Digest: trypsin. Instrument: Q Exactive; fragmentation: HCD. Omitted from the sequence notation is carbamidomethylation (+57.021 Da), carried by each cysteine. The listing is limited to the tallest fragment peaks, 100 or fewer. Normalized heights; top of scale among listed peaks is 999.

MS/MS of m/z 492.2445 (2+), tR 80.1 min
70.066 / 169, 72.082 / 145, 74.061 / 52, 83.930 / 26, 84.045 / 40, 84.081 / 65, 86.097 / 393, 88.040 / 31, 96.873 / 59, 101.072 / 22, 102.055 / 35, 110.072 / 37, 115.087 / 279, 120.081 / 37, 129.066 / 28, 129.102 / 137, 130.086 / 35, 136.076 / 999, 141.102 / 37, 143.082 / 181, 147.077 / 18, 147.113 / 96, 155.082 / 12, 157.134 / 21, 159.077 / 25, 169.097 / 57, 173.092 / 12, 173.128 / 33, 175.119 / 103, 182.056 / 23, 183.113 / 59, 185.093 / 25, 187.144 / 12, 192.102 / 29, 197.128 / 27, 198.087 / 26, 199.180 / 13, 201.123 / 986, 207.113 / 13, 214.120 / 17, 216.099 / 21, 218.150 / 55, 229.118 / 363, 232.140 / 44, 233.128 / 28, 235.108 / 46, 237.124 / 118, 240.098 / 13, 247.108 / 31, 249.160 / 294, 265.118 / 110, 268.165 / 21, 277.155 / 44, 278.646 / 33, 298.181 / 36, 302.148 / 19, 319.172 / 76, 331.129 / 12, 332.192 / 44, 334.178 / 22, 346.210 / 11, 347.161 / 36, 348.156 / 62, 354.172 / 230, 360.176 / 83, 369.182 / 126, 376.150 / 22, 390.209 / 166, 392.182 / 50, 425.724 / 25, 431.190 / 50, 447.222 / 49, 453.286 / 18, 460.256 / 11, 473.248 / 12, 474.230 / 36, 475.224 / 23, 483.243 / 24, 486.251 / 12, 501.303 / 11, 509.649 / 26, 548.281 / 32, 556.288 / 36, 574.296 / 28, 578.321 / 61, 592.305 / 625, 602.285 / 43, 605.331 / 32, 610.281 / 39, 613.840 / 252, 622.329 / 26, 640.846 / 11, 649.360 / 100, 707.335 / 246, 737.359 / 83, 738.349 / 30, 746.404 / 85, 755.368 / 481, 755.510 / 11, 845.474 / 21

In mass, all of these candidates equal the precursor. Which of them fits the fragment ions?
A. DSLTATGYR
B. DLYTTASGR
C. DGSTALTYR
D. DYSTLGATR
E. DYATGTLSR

Option: B; peptide: DLYTTASGR. Compare the matched b and y ions: 1 for A, 8 for B, 1 for C, 1 for D and 1 for E.

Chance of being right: 0.99
Fragment matches: 136.076 -> immonium Y, 201.123 -> a2, 592.305 -> y6, 755.368 -> y7, 86.097 -> immonium L/I, 229.118 -> b2, 249.160 -> internal LY-CO, 390.209 -> y4, 369.182 -> y7-H2O^2, 237.124 -> y5-H2O^2, 265.118 -> internal YT, 175.119 -> y1, 737.359 -> y7-H2O, 319.172 -> y3, 74.061 -> immonium T, 392.182 -> b3, 232.140 -> y2, 277.155 -> internal LY, 474.230 -> y5-NH3, 88.040 -> a1, 247.108 -> internal YT-H2O, 574.296 -> y6-H2O, 198.087 -> internal ASG-H2O, 159.077 -> internal AS, 425.724 -> y8-H2O^2, 483.243 -> prec-H2O^2, 475.224 -> b4-H2O, 216.099 -> internal ASG, 302.148 -> y3-NH3, 173.092 -> internal TA, 155.082 -> internal TA-H2O, 473.248 -> y5-H2O